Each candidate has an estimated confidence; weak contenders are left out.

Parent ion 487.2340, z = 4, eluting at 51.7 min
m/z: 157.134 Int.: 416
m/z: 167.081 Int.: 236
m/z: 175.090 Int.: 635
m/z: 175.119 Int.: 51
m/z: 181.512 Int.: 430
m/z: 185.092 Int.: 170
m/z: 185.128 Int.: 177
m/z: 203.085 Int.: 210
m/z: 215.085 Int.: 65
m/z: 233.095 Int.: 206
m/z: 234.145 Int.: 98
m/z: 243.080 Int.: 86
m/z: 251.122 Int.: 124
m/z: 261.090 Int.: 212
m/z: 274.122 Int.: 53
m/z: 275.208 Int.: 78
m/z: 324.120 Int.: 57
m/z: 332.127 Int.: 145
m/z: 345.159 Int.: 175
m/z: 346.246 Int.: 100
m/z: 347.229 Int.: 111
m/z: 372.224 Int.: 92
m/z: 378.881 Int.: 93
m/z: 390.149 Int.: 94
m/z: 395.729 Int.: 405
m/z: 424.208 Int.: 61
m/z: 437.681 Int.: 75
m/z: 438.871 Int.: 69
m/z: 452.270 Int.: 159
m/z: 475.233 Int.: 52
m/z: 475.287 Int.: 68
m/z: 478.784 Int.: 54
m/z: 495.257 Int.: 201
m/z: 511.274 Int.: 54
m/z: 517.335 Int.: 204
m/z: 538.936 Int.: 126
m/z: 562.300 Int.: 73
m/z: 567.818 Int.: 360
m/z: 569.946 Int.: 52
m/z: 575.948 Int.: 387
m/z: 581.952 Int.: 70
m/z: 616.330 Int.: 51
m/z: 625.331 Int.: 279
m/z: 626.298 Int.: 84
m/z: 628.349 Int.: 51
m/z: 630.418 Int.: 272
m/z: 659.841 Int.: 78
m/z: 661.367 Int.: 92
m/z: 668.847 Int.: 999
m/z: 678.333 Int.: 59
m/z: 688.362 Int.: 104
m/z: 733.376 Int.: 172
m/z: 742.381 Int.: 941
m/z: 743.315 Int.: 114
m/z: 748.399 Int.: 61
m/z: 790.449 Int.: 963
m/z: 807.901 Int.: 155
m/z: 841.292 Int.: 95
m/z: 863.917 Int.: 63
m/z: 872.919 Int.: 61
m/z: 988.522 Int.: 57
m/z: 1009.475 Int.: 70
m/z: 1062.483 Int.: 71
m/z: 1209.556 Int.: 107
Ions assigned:
ion	m/z
y2	275.208
y3	346.246
y4	475.287
y8++	511.274
y9++	567.818
y9+++	378.881
y10++	625.331
y11++	668.847
y12++	742.381
y12+++	495.257
y13++	807.901
y13+++	538.936
y14+++	581.952
b2	203.085
b3	332.127
y10-H2O++	616.330
y11-H2O++	659.841
y12-H2O++	733.376
y14-NH3++	863.917
a2	175.090
int(ME-CO)	233.095
int(ME-H2O)	243.080
int(ME)	261.090
Likeliest peptide: AMEMFSDLRQFDEAKK, probability 99%
Mods: none
Formula: C84H132N22O27S2
Mass error: -0.2 ppm
Matched intensity: 46%
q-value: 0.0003
Species: Chlamydomonas reinhardtii
Residues the ladder does not order: A1-M2, R9-D12

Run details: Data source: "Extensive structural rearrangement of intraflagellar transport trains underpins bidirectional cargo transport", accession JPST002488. The sample comes from Chlamydomonas reinhardtii. Conditions of this sample: strain: CC-4422 (dhc1b-3, mt+); genotype: dhc1b-3 temperature-sensitive dynein-2 heavy chain mutant; material: cilia; treatment: 34 °C for 10 hours, in situ DSSO cross-linking; medium: Tris-acetate-phosphate (TAP); extract: DSSO cross-linked peptides, size exclusion chromatography fraction; fraction: SEC B12. Proteolysis: trypsin. Tandem mass spectra were obtained on Orbitrap Eclipse.